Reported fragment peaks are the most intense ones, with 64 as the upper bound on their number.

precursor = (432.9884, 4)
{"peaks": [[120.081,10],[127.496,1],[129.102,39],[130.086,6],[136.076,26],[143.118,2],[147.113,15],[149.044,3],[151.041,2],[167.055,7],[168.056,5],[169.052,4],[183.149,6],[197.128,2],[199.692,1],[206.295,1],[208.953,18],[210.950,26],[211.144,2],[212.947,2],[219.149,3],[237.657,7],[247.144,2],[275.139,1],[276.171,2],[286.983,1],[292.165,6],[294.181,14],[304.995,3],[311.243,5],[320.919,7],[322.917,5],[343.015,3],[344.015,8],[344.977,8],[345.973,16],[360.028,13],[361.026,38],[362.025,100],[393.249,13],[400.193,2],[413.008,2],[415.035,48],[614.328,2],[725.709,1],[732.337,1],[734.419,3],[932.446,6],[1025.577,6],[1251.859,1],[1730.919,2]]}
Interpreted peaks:
  129.102 y1-H2O
  136.076 Y immonium
  147.113 y1
  294.181 y2
  393.249 y3
  120.081 F immonium
  130.086 y1-NH3
  292.165 b2
  1025.577 y8
  734.419 y6
  276.171 y2-H2O
  197.128 y3++
  275.139 b2-NH3
Call: YKPISDYKNNLVFK 99%
Molecular formula: C82H125N19O22
Monoisotopic mass: 1727.9247 Da
Intensity explained: 28%
Backbone bonds with an ion: 6 of 13
Source protein: Carboxyl-terminal processing protease (SAMN05444388_101511, A0A1M5GQG6)
Location: 650-663
Taxon: Flavobacterium johnsoniae
Residues the ladder does not order: Y1-K2, P3-D6, Y7-K8, N9-L11

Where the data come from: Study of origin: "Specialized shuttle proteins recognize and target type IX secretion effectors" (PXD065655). The sample material stems from Flavobacterium johnsoniae. Experimental condition: strain: CJ1827 (streptomycin-resistant derivative of ATCC 17061); material: cell lysate; medium: Casitone Yeast Extract (CYE); extract: anti-GFP co-immunoprecipitation after DSSO cross-linking. Digestion of the proteins employed trypsin. Acquisition instrument: Q Exactive Plus. Charge deconvolution was applied to those fragments whose charge was readable.